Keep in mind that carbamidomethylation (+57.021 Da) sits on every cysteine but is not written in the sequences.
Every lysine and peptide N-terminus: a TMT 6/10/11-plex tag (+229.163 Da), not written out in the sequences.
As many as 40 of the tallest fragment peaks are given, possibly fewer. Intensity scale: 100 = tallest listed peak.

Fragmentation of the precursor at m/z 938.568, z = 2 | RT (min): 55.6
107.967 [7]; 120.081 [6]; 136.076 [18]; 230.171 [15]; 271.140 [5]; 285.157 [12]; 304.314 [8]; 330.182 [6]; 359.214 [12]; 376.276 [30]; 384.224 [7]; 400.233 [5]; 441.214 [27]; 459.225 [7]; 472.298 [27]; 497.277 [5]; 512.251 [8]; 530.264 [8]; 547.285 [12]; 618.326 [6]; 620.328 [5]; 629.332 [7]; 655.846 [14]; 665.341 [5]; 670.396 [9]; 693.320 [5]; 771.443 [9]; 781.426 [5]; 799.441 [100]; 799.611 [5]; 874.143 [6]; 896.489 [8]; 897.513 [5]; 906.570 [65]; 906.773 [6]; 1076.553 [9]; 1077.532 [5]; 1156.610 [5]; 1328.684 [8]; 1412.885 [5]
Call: M(ox)SPLSIVTVLVDK, probability 0.60
Precursor neutral mass: 1875.121 Da
Interpreted peaks:
107.967 [7] [?]; 120.081 [6] [?]; 136.076 [18] [?]; 230.171 [15] [tag ion]; 271.140 [5] [?]; 285.157 [12] [?]; 304.314 [8] [?]; 330.182 [6] [?]; 359.214 [12] [?]; 376.276 [30] [y1+]; 384.224 [7] [?]; 400.233 [5] [?]; 441.214 [27] [?]; 459.225 [7] [?]; 472.298 [27] [?]; 497.277 [5] [?]; 512.251 [8] [?]; 530.264 [8] [?]; 547.285 [12] [?]; 618.326 [6] [?]; 620.328 [5] [?]; 629.332 [7] [?]; 655.846 [14] [?]; 665.341 [5] [?]; 670.396 [9] [?]; 693.320 [5] [?]; 771.443 [9] [?]; 781.426 [5] [?]; 799.441 [100] [?]; 799.611 [5] [?]; 874.143 [6] [?]; 896.489 [8] [?]; 897.513 [5] [?]; 906.570 [65] [p-CH4SO++]; 906.773 [6] [?]; 1076.553 [9] [?]; 1077.532 [5] [?]; 1156.610 [5] [?]; 1328.684 [8] [?]; 1412.885 [5] [y11+]

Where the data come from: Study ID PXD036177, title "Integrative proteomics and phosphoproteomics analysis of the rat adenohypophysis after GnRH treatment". organism=Rattus norvegicus. Recorded for this sample: material: adenohypophysis; multiplexed conditions: negative control and GnRH (gonadorelin) treated. The peptides result from digestion with trypsin. Instrument used: Q Exactive HF. Fragmentation used: HCD.